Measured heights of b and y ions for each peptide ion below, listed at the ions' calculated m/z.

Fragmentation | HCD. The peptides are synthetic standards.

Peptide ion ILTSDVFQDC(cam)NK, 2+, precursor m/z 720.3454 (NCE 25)
1213.5154 ... 100 (y10)
227.1754 ... 59 (b2)
811.3403 ... 54 (y6)
1112.4677 ... 36 (y9)
1025.4357 ... 22 (y8)
910.4088 ... 20 (y7)
607.2614 ... 20 (y10++)
664.2719 ... 19 (y5)
536.2133 ... 18 (y4)
328.2231 ... 15 (b3)
421.1864 ... 9 (y3)
663.8033 ... 9 (y11++)
530.2820 ... 9 (b5)
1326.5995 ... 7 (y11)
629.3505 ... 7 (b6)
261.1557 ... 4 (y2)
147.1128 ... 2 (y1)
776.4189 ... 2 (b7)
904.4775 ... 2 (b8)
556.7375 ... 2 (y9++)
415.2551 ... 1 (b4)
1019.5044 ... 1 (b9)
513.2215 ... 1 (y8++)
1293.5780 ... 1 (b11)
455.7080 ... 1 (y7++)
406.1738 ... 1 (y6++)
1179.5350 ... 1 (b10)

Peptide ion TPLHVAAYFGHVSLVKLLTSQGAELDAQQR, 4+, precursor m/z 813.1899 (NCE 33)
987.4854 ... 100 (y9)
597.8063 ... 82 (b11++)
502.2732 ... 79 (y4)
617.3002 ... 73 (y5)
730.3842 ... 71 (y6)
175.1190 ... 68 (y1)
859.4268 ... 62 (y7)
1202.5760 ... 50 (y11)
1057.5465 ... 49 (b10)
199.1077 ... 47 (b2)
449.2507 ... 43 (b4)
979.0393 ... 37 (y18++)
747.3986 ... 36 (b14++)
796.9328 ... 36 (b15++)
647.3406 ... 35 (b12++)
930.4639 ... 35 (y8)
1115.5439 ... 34 (y10)
1303.6237 ... 32 (y12)
548.3191 ... 30 (b5)
690.8566 ... 28 (b13++)
853.4567 ... 24 (b8)
431.2361 ... 23 (y3)
935.5233 ... 23 (y17++)
690.3933 ... 23 (b7)
934.5030 ... 21 (y26+++)
1028.5735 ... 20 (y19++)
917.5223 ... 18 (b17++)
312.1918 ... 17 (b3)
1000.5251 ... 16 (b9)
829.4470 ... 15 (y15++)
619.3562 ... 15 (b6)
1529.7919 ... 14 (y14)
712.4052 ... 12 (b20+++)
558.2756 ... 11 (y10++)
303.1775 ... 11 (y2)
612.0173 ... 10 (b17+++)

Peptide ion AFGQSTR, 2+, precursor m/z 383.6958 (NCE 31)
548.2787 ... 100 (y5)
175.1190 ... 15 (y1)
491.2572 ... 10 (y4)
219.1128 ... 9 (b2)
363.1987 ... 8 (y3)
695.3471 ... 7 (y6)
348.1772 ... 3 (y6++)

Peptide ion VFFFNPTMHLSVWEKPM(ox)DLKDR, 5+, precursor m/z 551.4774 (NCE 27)
700.3519 ... 100 (y17+++)
738.3662 ... 87 (y18+++)
787.3890 ... 35 (y19+++)
247.1441 ... 35 (b2)
760.3823 ... 15 (y12++)
266.1661 ... 10 (y4++)
667.3321 ... 10 (y10++)
445.7237 ... 9 (y7++)
668.0010 ... 8 (y16+++)
634.3185 ... 7 (y15+++)
175.1190 ... 7 (y1)
816.9243 ... 6 (y13++)
445.2238 ... 6 (y10+++)
836.4119 ... 5 (y20+++)
890.4400 ... 5 (y7)
509.7711 ... 5 (y8++)
885.4538 ... 5 (y14++)
574.2924 ... 5 (y9++)
590.6383 ... 5 (y14+++)
1050.0243 ... 4 (y17++)
646.3519 ... 4 (y5)
394.2125 ... 4 (b3)
290.1459 ... 3 (y2)

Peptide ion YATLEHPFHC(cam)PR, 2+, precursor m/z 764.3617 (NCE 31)
813.3824 ... 100 (y6)
950.4413 ... 32 (y7)
1079.4840 ... 18 (y8)
647.3115 ... 16 (y10++)
475.7243 ... 14 (y7++)
715.3409 ... 13 (b6)
336.1554 ... 13 (b3)
432.2024 ... 10 (y3)
569.2613 ... 8 (y4)
716.3297 ... 7 (y5)
235.1077 ... 7 (b2)
272.1717 ... 7 (y2)
1293.6157 ... 6 (y10)
682.8300 ... 5 (y11++)
1192.5680 ... 5 (y9)
596.7877 ... 5 (y9++)
578.2820 ... 4 (b5)
540.2456 ... 4 (y8++)
407.1949 ... 4 (y6++)
175.1190 ... 3 (y1)
959.4622 ... 2 (b8)
449.2395 ... 2 (b4)

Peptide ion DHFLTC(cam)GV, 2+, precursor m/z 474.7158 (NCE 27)
175.1077 ... 100 (y2)
831.3454 ... 64 (b7)
118.0863 ... 52 (y1)
400.1616 ... 47 (b3)
513.2456 ... 40 (b4)
335.1384 ... 40 (y3)
614.2933 ... 36 (b5)
774.3239 ... 31 (b6)
253.0931 ... 18 (b2)
436.1860 ... 9 (y4)
307.6503 ... 7 (b5++)
416.1763 ... 5 (b7++)
387.6656 ... 4 (b6++)

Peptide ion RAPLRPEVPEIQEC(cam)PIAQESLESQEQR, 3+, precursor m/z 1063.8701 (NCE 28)
758.4175 ... 100 (b13++)
573.3250 ... 73 (b10++)
303.1775 ... 73 (y2)
1272.1498 ... 64 (b22++)
1444.2163 ... 63 (b25++)
175.1190 ... 60 (y1)
979.0198 ... 48 (b17++)
1304.6077 ... 46 (y11)
1107.5704 ... 44 (b19++)
943.5013 ... 30 (b16++)
410.7430 ... 29 (b7++)
838.4329 ... 28 (b14++)
647.3107 ... 27 (y5)
1517.2510 ... 26 (y26++)
976.4694 ... 25 (y8)
1674.7751 ... 23 (y14)
1481.7324 ... 20 (y25++)
460.2773 ... 19 (b8++)
693.8962 ... 18 (b12++)

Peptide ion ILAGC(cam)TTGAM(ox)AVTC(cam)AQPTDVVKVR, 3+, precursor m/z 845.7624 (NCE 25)
1155.0559 ... 100 (y22++)
227.1754 ... 83 (b2)
913.5466 ... 64 (y8)
1119.5374 ... 49 (y21++)
845.9344 ... 47 (y15++)
1011.0114 ... 41 (y19++)
909.9637 ... 35 (y17++)
960.4875 ... 33 (y18++)
457.2769 ... 25 (y8++)
298.2125 ... 22 (b3)
687.3639 ... 15 (y12++)
1091.0267 ... 14 (y20++)
1373.7206 ... 11 (y12)
1112.6422 ... 9 (y10)
1041.6051 ... 9 (y9)
881.4529 ... 9 (y16++)
355.2340 ... 8 (b4)
1063.4911 ... 8 (b11)
175.1190 ... 7 (y1)
515.2646 ... 7 (b5)
600.4191 ... 7 (y5)
402.2823 ... 6 (y3)
1162.5594 ... 6 (b12)
501.3507 ... 6 (y4)
1272.6729 ... 6 (y11)
636.8401 ... 6 (y11++)
736.8981 ... 5 (y13++)
1211.5980 ... 5 (y23++)
772.4167 ... 4 (y14++)
556.8248 ... 4 (y10++)
274.1874 ... 4 (y2)
616.3123 ... 3 (b6)
816.4938 ... 3 (y7)
992.4540 ... 3 (b10)
717.3600 ... 3 (b7)
521.3062 ... 2 (y9++)
1472.7889 ... 2 (y13)

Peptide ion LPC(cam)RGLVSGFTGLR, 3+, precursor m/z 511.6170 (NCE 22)
710.3799 ... 100 (y13++)
398.7285 ... 73 (b7++)
737.3940 ... 61 (y7)
661.8535 ... 39 (y12++)
650.3621 ... 35 (y6)
446.2722 ... 32 (y4)
442.2446 ... 25 (b8++)
349.1943 ... 22 (b6++)
369.2007 ... 21 (y7++)
796.4498 ... 18 (b7)
593.3406 ... 18 (y5)
697.3814 ... 16 (b6)
345.2245 ... 15 (y3)
470.7553 ... 13 (b9++)
544.2895 ... 10 (b10++)
418.7349 ... 10 (y8++)
297.1739 ... 9 (y5++)
836.4625 ... 7 (y8)
594.8134 ... 7 (b11++)
211.1441 ... 7 (b2)
940.5033 ... 4 (b9)
584.2973 ... 3 (b5)
223.6397 ... 3 (y4++)
883.4818 ... 3 (b8)
175.1190 ... 3 (y1)
581.8382 ... 3 (y11++)
292.6523 ... 3 (b5++)
325.6847 ... 2 (y6++)
288.2030 ... 1 (y2)
264.1416 ... 1 (b4++)
623.3240 ... 1 (b12++)
1087.5717 ... 1 (b10)
679.8661 ... 1 (b13++)
371.1747 ... 1 (b3)
527.2759 ... 1 (b4)

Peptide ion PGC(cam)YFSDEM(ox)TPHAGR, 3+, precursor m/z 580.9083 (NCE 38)
537.2892 ... 100 (y5)
315.1122 ... 45 (b3)
303.1775 ... 30 (y3)
155.0815 ... 25 (b2)
638.3369 ... 23 (y6)
440.2365 ... 22 (y4)
269.1483 ... 19 (y5++)
175.1190 ... 18 (y1)
220.6219 ... 17 (y4++)
232.1404 ... 17 (y2)
478.1755 ... 12 (b4)
625.2439 ... 8 (b5)
1116.4739 ... 7 (y10)
785.3723 ... 7 (y7)
558.7405 ... 7 (y10++)
827.3029 ... 6 (b7)
914.4149 ... 6 (y8)
712.2759 ... 5 (b6)
1263.5422 ... 4 (y11)

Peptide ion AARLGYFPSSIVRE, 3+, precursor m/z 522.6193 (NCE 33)
632.3515 ... 100 (b6)
787.4308 ... 86 (y7)
779.4199 ... 82 (b7)
690.3781 ... 81 (y6)
394.2191 ... 77 (y7++)
603.3461 ... 56 (y5)
403.2299 ... 25 (y3)
516.3140 ... 16 (y4)
469.2881 ... 10 (b5)
299.1826 ... 6 (b3)
304.1616 ... 5 (y2)
390.2136 ... 4 (b7++)
316.6794 ... 4 (b6++)
467.7533 ... 3 (y8++)
438.7400 ... 2 (b8++)
148.0604 ... 2 (y1)
412.2667 ... 1 (b4)
934.4993 ... 1 (y8)
963.5047 ... 1 (b9)
712.3882 ... 1 (y12++)
1050.5367 ... 1 (b10)
258.6606 ... 1 (y4++)
143.0815 ... 1 (b2)
709.8988 ... 1 (b13++)
302.1767 ... 1 (y5++)
747.9068 ... 1 (y13++)
482.2560 ... 1 (b9++)
235.1477 ... 1 (b5++)

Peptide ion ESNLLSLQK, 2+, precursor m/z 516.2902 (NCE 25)
475.2875 ... 100 (y4)
588.3715 ... 96 (y5)
815.4985 ... 22 (y7)
701.4556 ... 20 (y6)
147.1128 ... 14 (y1)
388.2554 ... 12 (y3)
331.1248 ... 11 (b3)
275.1714 ... 9 (y2)
217.0819 ... 7 (b2)
444.2089 ... 7 (b4)
902.5306 ... 5 (y8)
408.2529 ... 3 (y7++)
451.7689 ... 2 (y8++)
557.2930 ... 2 (b5)
351.2314 ... 1 (y6++)
885.4677 ... 1 (b8)